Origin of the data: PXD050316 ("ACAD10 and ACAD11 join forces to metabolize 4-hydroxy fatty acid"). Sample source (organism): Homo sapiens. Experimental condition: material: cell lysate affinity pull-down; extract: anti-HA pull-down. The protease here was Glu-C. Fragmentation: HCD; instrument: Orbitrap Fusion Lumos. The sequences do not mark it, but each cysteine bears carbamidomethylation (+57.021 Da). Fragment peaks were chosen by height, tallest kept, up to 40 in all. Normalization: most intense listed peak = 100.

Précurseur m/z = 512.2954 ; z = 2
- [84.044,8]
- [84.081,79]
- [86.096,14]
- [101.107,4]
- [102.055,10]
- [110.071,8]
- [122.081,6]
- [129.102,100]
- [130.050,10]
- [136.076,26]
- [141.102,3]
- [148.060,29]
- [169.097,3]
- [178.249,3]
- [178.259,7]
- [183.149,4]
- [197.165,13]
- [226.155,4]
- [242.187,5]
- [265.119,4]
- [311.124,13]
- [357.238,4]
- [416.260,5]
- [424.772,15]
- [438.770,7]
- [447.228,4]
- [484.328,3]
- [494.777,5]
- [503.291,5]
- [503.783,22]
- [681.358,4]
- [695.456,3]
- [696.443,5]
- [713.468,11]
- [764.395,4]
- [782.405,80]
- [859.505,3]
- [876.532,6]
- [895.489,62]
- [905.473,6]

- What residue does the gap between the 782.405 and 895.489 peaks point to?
  That is a gap of 113.084, so it matches leucine or isoleucine (L/I) (residue mass 113.084).

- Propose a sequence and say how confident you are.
  KITRLTYE, probability 99%

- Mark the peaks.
    148.060 y_1+ +E
  311.124 y_2+ +Y
  681.358 y_5+ +RLT
  782.405 y_6+ +T
  895.489 y_7+ +I
  242.187 b_2+ +KI
  713.468 b_6+
  357.238 b_6++
  876.532 b_7+ +Y
  438.770 b_7++
  130.050 y_1-H2O+
  764.395 y_6-H2O+
  695.456 b_6-H2O+
  696.443 b_6-NH3+
  859.505 b_7-NH3+
  101.107 a_1+
  503.291 prec-H2O++
  503.783 prec-NH3++
  265.119 int. TY
  484.328 int. ITRL
  84.044 imm(E-H2O)
  84.081 imm(K-NH3)
  86.096 imm(L/I)
  102.055 imm(E)
  136.076 imm(Y)